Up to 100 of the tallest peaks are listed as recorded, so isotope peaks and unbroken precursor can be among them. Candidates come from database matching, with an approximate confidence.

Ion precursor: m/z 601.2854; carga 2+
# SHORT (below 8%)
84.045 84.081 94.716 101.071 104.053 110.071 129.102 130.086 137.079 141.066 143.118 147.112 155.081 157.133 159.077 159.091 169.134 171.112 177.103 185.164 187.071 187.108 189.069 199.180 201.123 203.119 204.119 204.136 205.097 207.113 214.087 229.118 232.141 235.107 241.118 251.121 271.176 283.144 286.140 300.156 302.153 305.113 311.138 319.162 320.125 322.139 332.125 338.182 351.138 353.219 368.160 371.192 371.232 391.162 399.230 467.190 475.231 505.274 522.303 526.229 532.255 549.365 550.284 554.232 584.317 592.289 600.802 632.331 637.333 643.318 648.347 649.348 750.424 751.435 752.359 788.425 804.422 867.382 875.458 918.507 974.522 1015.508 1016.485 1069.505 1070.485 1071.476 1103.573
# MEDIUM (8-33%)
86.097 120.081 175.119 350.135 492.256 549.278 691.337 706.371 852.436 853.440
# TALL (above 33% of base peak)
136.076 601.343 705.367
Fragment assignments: y1 +R 175.119; y2 +Y 338.182; y4 +PG 492.256; y5 +G 549.278; y6 +V 648.347; y7 +G 705.367; y8 +F 852.436; y9 +Y 1015.508; b2 +DA 187.071; b3 +Y 350.135; y4-NH3 475.231; y5-NH3 532.255; y10-NH3 1069.505; b3-H2O 332.125; a2 159.077; a3 322.139; int. GP 155.081; int. FG-CO 177.103; int. FG 205.097; int. AY-CO 207.113; int. AY 235.107; int. YF-CO 283.144; int. YF 311.138; int. YFG 368.160; immonium F 120.081; immonium Y 136.076; immonium Y isotope 137.079; b3 isotope 351.138; y5 isotope 550.284; y6 isotope 649.348; y7 isotope 706.371; y8 isotope 853.440
Top hit: DAYFGVGPGYR, probability 99%
Modifications: none | Share of listed intensity explained: 57% | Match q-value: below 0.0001 | From protein: DUF481 domain-containing protein (Pden_1551, A1B2A7) | Position in protein: 178-188 | Measured neutral mass: 1200.556 Da | Order taken from the database: D1-A2, P8-G9
Probable second peptide in the scan: LDGLLGEATASR, 2+, precursor 601.82. Ions: b2 229.118; b3 286.140; y5 505.274; y7 691.337; y8 804.422; y10 974.522

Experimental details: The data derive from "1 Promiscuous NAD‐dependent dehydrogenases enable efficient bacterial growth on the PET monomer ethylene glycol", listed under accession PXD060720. Source species: Paracoccus denitrificans SD1. Recorded for this sample: material: cells. Digestion of the proteins employed trypsin. The mass spectrometer used was Orbitrap Exploris 480, with HCD as the fragmentation method.